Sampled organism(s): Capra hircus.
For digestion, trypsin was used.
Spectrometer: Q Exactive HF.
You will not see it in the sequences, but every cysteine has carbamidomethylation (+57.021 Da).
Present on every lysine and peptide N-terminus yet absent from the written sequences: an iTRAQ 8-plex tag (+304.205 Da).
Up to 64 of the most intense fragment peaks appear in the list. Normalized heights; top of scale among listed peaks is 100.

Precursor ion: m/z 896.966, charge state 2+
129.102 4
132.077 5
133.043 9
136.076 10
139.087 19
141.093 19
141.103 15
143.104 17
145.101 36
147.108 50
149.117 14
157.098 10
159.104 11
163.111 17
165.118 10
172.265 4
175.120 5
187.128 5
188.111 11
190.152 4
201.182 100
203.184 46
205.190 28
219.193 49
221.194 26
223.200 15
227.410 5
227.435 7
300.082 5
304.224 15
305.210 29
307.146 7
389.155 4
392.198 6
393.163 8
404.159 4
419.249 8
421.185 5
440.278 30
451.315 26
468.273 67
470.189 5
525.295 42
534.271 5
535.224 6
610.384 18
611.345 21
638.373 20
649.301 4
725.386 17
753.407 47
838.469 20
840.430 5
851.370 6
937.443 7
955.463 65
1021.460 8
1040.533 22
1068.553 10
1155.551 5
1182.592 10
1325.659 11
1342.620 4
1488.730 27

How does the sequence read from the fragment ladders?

Precursor m/z 896.966, charge 2+, neutral mass 1791.917 Da.

y ladder as read from the C-terminus, with water plus a proton (19.018) as the base:
y1 451.315: +432.297 = K(+304.21)
y2 611.345: +160.030 = C(+57.02)
y3 725.386: +114.041 = N
y4 838.469: +113.083 = L/I
y6 1040.533: +202.064 = possibly A + M, or D + S
y7 1155.551: +115.018 = D
y9 1325.659: +170.108 = possibly A + V, or G + L/I
From the last y ion up to MH+: 467.27 = Y with the terminal +304.21

b series from the N-terminal end, starting value H+ (1.007):
b1 468.273: +467.266 = Y with the terminal +304.21
b2 525.295: +57.022 = G
b3 638.373: +113.078 = L/I
b4 753.407: +115.034 = D
b5 840.430: +87.023 = S
b6 955.463: +115.033 = D
b7 1068.553: +113.090 = L/I
b8 1182.592: +114.039 = N
b9 1342.620: +160.028 = C(+57.02)
The whole peptide (MH+ - H2O) lies 432.29 above the last b ion, matching K(+304.21)

Result: YGLDSDLNCK, 1791.929 Da (calculated). The steps do not tell L from I, so the letters chosen there are not shown by the ladders.

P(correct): 99%
Peak identities: Imm-C(cam) = 133.04, Imm-Y = 136.08, intact tag = 305.21, a1+ = 440.28, y1+ = 451.32, b1+ = 468.27, b2+ = 525.30, a3+ = 610.38, y2+ = 611.35, b3+ = 638.37, y3+ = 725.39, b4+ = 753.41, y4+ = 838.47, b5+ = 840.43, b6-H2O+ = 937.44, b6+ = 955.46, y6+ = 1040.53, b7+ = 1068.55, y7+ = 1155.55, b8+ = 1182.59, y9+ = 1325.66, b9+ = 1342.62